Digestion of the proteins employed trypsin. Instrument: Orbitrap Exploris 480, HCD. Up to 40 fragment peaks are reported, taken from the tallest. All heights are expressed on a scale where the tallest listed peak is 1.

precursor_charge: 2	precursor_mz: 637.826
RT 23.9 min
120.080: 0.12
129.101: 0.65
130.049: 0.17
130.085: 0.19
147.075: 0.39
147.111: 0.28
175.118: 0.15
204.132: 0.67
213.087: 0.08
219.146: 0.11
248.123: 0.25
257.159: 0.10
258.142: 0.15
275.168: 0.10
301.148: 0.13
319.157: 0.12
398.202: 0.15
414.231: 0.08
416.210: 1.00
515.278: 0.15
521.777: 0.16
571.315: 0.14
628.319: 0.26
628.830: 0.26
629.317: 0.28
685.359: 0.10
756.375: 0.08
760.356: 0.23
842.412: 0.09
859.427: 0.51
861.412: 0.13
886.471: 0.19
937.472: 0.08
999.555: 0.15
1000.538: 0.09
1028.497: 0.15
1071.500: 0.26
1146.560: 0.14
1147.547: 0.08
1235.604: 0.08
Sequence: KGDLTNMVPDGK (0.99)
PTMs: none
Elemental formula: C53H91N15O19S
Share of listed intensity explained: 58%
Observed mass: 1273.637 Da
Order not fixed by the main ion series: K1-D3
What each peak is: 129.101 is y1-H2O; 130.085 is y1-NH3; 147.111 is y1; 204.132 is y2; 213.087 is int(PD); 301.148 is b3; 319.157 is y3; 398.202 is y4-H2O; 414.231 is b4; 416.210 is y4; 515.278 is b5; 629.317 is b6; 760.356 is b7; 859.427 is b8; 861.412 is y8; 1071.500 is b10